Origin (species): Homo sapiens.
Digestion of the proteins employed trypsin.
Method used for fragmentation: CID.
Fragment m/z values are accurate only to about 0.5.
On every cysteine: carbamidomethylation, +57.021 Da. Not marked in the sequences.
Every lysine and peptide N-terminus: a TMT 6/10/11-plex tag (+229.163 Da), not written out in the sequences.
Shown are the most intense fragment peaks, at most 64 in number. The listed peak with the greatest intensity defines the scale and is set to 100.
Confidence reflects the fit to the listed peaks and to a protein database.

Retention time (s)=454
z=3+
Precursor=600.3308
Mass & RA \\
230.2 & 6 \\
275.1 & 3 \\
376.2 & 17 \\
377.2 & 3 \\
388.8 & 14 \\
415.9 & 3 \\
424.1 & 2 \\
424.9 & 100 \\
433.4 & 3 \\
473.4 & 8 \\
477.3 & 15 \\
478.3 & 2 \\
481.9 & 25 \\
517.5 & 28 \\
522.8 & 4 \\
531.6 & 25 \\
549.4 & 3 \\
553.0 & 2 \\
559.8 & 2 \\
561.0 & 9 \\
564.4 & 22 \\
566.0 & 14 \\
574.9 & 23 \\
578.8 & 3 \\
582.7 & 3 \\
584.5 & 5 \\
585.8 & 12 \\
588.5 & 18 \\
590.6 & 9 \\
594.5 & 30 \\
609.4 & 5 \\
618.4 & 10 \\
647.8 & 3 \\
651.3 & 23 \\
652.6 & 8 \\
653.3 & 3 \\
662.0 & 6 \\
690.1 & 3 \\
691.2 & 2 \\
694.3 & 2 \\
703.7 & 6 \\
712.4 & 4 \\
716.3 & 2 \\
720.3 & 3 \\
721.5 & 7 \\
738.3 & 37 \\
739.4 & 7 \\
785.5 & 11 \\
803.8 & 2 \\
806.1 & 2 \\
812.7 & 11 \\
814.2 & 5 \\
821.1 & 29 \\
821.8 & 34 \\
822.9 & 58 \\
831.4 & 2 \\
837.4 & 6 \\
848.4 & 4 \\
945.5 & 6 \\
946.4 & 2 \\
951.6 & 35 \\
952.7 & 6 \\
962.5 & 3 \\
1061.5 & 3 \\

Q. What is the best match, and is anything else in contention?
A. YRPSDNVSSSTK 99%

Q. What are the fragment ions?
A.
y1 376.2
y2 477.3
y3 564.4
y4 651.3
y5 738.3
y6 837.4
y7 951.6
b2 549.4
b5 848.4
b5^2 424.9
b6 962.5
b6^2 481.9
b7 1061.5
b7^2 531.6
b8^2 574.9
b10^2 662.0
b11^2 712.4
y5-H2O 720.3
b8-H2O^2 566.0
b9^2 or a3 618.4
parent-H2O^3 594.5
y1 iso1 377.2
y2 iso1 478.3
y5 iso1 739.4
y7 iso1 952.7

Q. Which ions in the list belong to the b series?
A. b2, b5, b6, b7, b8, b10 and b11.

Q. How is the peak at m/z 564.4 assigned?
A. m/z 564.4 represents y3, namely the last 3 residues (STK), charge 1+.

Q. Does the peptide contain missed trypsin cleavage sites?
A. The peptide contains none.

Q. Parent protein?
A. Type-1 angiotensin II receptor (AGTR1, P30556), residues 339 to 350.